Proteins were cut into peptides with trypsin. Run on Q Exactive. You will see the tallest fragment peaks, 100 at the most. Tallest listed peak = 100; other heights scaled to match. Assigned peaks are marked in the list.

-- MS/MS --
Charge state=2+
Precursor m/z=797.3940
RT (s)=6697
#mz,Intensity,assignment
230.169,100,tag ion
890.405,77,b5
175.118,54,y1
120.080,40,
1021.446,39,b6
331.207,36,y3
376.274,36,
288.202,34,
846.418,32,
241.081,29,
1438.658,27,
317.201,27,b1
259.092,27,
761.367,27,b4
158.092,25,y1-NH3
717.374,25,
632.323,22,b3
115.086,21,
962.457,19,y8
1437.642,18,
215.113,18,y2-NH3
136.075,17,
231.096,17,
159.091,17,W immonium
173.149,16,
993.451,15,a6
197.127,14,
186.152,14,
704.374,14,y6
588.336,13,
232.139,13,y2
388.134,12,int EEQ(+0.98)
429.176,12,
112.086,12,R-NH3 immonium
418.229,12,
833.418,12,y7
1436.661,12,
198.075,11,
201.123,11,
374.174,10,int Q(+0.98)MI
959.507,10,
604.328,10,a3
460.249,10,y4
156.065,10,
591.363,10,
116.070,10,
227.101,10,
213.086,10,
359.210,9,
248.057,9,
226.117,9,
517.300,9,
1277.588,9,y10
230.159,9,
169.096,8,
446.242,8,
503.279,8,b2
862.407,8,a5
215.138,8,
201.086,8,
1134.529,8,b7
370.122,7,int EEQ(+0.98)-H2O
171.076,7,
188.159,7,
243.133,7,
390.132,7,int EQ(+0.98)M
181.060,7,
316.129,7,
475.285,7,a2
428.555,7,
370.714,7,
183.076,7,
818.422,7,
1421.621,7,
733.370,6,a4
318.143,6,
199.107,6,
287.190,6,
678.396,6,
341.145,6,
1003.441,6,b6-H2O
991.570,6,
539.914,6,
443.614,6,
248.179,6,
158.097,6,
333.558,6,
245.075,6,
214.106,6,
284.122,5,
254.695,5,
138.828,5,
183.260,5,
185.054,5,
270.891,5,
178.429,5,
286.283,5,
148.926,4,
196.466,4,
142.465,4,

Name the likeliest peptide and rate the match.
(+229.16)-SWEEQ(+0.98)MIEVGR 99%

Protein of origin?
Transcription factor A, mitochondrial (TFAM, Q00059), residues 217 to 227.

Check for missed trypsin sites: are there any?
The peptide contains none.